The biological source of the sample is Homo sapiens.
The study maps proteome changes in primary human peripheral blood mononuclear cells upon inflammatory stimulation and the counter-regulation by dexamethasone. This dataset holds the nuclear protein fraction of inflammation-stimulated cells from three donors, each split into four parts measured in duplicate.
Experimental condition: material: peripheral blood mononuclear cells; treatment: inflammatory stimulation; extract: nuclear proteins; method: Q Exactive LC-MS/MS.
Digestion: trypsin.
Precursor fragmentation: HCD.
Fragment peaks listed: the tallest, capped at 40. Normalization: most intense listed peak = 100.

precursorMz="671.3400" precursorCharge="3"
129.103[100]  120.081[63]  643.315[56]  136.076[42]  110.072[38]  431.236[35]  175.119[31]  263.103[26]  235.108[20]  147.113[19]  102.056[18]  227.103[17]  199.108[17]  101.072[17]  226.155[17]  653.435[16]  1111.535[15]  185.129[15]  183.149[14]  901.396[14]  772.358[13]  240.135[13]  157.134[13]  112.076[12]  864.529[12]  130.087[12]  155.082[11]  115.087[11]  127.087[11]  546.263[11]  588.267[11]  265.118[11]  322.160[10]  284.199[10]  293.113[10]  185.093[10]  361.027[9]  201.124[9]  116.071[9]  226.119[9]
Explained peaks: 175.119 -> y1+ +R, 431.236 -> y4+ +AQG, 546.263 -> y5+ +D, 643.315 -> y6+ +P, 322.160 -> y6++, 772.358 -> y7+ +E, 901.396 -> y8+ +E, 1111.535 -> y10+ +PL, 263.103 -> b2+ +FD, 265.118 -> y5-NH3++, 235.108 -> a2+, 101.072 -> imm(Q), 102.056 -> imm(E), 120.081 -> imm(F)
Interpretation: FDVGPKEKPLEEPDAQGR [good]
Modifications: none
Theoretical neutral mass: 2011.0011 Da
Mass error: -1.4 ppm
Explained intensity: 42%
Protein: Death-inducer obliterator 1 (DIDO1, Q9BTC0)
Protein positions: 2091-2108
Observed mass: 2010.998 Da
Residues the ladder does not order: F1-D2, V3-K8, P9-L10, A15-G17